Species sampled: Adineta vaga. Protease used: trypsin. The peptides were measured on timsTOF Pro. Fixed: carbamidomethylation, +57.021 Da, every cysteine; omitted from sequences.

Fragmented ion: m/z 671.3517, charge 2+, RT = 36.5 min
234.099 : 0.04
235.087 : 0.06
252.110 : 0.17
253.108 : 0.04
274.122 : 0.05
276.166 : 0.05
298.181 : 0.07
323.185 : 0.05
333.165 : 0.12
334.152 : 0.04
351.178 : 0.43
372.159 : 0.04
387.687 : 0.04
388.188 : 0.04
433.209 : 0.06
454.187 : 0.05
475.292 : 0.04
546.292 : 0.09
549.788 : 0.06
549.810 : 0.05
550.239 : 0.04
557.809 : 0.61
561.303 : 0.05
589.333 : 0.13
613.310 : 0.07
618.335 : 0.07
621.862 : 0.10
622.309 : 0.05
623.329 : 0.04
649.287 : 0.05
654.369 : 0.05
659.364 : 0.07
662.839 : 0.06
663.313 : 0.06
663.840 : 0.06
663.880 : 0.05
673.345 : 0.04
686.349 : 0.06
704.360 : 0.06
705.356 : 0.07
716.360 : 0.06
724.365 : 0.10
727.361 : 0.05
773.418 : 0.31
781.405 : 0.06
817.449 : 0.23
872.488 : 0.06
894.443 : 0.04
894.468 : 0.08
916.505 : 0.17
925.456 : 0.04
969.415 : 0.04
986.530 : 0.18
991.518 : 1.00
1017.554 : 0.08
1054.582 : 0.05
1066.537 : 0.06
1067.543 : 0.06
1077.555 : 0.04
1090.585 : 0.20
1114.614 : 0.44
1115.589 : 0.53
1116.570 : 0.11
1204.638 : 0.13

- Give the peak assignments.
  276.166 [y2+]; 561.303 [y5+]; 724.365 [y6+]; 894.468 [y8+]; 991.518 [y9+]; 1090.585 [y10+]; 1204.638 [y11+]; 252.110 [b2+]; 351.178 [b3+]; 618.335 [b6+]; 781.405 [b7+]; 1066.537 [b10+]; 234.099 [b2-H2O+]; 235.087 [b2-NH3+]; 333.165 [b3-H2O+]; 334.152 [b3-NH3+]; 323.185 [a3+]; 662.839 [prec-NH3++]; 1067.543 [b10+ iso1]

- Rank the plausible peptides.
  HNVPGLYGIDTR, high, 99%
Another precursor seems to contribute: VQENVNLIEER (2+, m/z 671.85): 546.292 [y4+]; 773.418 [y6+]; 872.488 [y7+]; 986.530 [y8+]